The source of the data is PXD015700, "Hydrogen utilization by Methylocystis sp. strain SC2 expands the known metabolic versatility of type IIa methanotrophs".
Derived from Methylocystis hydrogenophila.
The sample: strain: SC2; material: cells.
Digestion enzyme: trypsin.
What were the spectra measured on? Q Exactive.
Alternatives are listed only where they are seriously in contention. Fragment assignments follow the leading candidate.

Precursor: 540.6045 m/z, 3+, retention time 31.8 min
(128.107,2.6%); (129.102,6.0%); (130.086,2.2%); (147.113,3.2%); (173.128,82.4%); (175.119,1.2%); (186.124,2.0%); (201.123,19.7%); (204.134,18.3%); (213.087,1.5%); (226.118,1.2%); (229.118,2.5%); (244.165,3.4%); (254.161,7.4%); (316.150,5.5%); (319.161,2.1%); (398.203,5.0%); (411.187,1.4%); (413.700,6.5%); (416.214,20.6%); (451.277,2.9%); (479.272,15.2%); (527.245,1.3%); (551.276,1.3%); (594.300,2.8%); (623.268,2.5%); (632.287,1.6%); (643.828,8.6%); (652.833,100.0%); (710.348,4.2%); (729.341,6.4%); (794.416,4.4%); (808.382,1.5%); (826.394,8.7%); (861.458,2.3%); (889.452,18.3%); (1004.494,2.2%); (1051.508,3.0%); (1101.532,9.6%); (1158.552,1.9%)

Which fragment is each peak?
y1 +K (147.113), y2 +G (204.134), y3 +D (319.161), y4 +P (416.214), y6 +SE (632.287), y7 +P (729.341), y8 +P (826.394), y8++ (413.700), y10 +PQ (1051.508), y12++ +PR (652.833), y13++ +D (710.348), b2 +SL (201.123), b3 +D (316.150), b7 (794.416), y1-H2O (129.102), y1-NH3 (130.086), y2-H2O (186.124), y4-H2O (398.203), y5-H2O (527.245), y8-H2O (808.382), y12-H2O++ (643.828), a2 (173.128), int(DP) (213.087), int(PQ) (226.118), int(LD) (229.118), int(PR) (254.161), int(PPSE) (411.187), int(PRPQ) (479.272), int(PPSEPD) (623.268)

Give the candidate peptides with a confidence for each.
1. SLDPRPQPPSEPDGK (high)